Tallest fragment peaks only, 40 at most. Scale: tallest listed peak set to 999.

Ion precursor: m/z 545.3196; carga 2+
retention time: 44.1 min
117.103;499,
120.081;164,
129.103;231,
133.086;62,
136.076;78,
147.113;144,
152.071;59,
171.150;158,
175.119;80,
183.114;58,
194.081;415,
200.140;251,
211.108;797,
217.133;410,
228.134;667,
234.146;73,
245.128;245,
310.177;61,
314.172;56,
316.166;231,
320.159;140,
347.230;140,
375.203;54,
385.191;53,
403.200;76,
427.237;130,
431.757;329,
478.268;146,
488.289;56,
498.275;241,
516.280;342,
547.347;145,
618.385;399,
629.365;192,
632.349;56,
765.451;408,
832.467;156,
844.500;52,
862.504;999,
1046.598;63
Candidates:
- VQPFASLISK	99%
Modified residues: none | Elemental formula: C51H84N12O14 | Theoretical neutral mass: 1088.6230 Da | Matched intensity: 71% | Bond coverage: 7 of 9 | Taxon: Homo sapiens | Neutral mass: 1088.625 Da | Residues whose order the peaks leave open: V1-Q2, S6-L7
Marked peaks: y8 862.50; b2-NH3 211.11; b2 228.13; PF-CO internal 217.13; y7 765.45; y6 618.39; PFASL internal 516.28; y8²⁺ 431.76; a2 200.14; PF internal 245.13; y1-H2O 129.10; PFA internal 316.17; PFASLI internal 629.37; Imm-F 120.08; y5 547.35; y1 147.11; y3 347.23; PFAS internal 403.20; y2 234.15; y8-H2O 844.50

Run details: The sample was sourced from Homo sapiens. Fragmentation type: HCD.